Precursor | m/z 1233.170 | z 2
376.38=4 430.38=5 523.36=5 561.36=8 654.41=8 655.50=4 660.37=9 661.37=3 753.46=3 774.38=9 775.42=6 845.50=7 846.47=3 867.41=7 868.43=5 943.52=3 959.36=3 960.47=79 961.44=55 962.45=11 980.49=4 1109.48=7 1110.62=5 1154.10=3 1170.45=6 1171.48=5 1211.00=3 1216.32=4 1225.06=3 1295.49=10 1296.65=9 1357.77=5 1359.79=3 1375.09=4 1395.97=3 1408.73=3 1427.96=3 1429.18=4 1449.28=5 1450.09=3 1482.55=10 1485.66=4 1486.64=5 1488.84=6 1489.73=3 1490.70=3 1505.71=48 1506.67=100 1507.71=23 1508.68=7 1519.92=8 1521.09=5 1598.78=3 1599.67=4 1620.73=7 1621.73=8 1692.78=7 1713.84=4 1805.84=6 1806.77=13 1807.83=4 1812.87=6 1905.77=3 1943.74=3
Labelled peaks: b_7 (960.47), b_7 iso1 (961.44), y_11 (1505.71), y_9 (1295.49), b_5 (774.38), b_4 (660.37), y_9 iso1 (1296.65), b_3 (561.36), y_3 (654.41), y_12 iso1 (1621.73), b_6 (845.50), y_7 (1109.48), y_12 (1620.73), y_5 (867.41), y_14 (1805.84), y_11-NH3 (1488.84), b_9 (1170.45), b_2 (430.38), y_2 (523.36), y_7 iso1 (1110.62), y_6 (980.49), b_13 iso1 (1599.67), y_3 iso1 (655.50), y_1 (376.38), b_12 (1485.66), b_13 (1598.78), b_7-NH3 (943.52), y_10 (1408.73), y_11-NH3 iso1 (1489.73), y_4 (753.46), b_4 iso1 (661.37)
Likeliest peptide: (tmt)-VTMVNADPLGEEINVMFK(tmt) (prob. 99%)
Mods: a TMT 6/10/11-plex tag on the N-terminus and a TMT 6/10/11-plex tag on K18 | Formula: C104[13C]8H183N23[15N]2O32S2 | Calculated monoisotopic mass: 2464.3111 Da | Explained intensity: 55% | Backbone bonds with an ion: 15 of 17 | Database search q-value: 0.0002 | From protein: Phosphatidylinositol 4-phosphate 3-kinase C2 domain-containing subunit alpha (Pik3c2a, Q61194) | Measured neutral mass: 2464.325 Da | Order not shown by the fragments: V1-T2, G10-E11

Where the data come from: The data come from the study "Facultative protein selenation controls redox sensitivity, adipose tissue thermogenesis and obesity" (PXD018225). Sample source (organism): Mus musculus. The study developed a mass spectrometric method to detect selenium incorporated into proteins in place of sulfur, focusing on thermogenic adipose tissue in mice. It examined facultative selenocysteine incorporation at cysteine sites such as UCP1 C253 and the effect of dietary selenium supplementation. Digestion enzyme: trypsin. The spectra come from LTQ Orbitrap Velos, and fragmentation was by CID. MS2 resolution: low (0.5 m/z tolerance).